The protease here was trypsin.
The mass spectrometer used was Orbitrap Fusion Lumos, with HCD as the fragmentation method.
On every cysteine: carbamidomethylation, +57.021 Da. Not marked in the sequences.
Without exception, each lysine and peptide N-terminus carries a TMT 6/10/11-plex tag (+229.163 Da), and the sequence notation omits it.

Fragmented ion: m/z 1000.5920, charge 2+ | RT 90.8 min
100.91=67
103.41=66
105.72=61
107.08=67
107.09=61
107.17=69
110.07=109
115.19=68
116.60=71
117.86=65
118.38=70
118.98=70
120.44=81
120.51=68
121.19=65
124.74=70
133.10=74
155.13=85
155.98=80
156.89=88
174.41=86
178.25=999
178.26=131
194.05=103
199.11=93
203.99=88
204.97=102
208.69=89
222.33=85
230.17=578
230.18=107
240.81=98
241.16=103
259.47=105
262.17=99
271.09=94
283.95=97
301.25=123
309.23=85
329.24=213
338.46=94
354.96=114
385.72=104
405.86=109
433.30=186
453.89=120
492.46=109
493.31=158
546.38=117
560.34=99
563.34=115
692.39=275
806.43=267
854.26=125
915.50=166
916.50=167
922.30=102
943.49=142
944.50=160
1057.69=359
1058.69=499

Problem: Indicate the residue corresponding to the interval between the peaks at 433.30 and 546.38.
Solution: For a gap of 113.08, the match is leucine or isoleucine (L/I), with residue mass 113.08.

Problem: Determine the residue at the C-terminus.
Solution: K, that is, lysine.

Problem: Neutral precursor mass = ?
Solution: 1999.169 Da. Working: subtract the proton mass 1.00728 from the m/z, then multiply by 2.

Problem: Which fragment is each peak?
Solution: 433.30 = y2, 546.38 = y3, 1057.69 = y8, 329.24 = b1, 563.34 = b3, 692.39 = b4, 806.43 = b5, 943.49 = b6, 301.25 = a1, 915.50 = a6, 110.07 = immonium H, 230.17 = cleaved tag, 916.50 = a6 13C, 944.50 = b6 13C

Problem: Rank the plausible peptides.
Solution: VYAENHPTLSLLGK
Confidence: almost certain, 99%

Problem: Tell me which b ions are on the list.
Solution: b1, b3, b4, b5 and b6.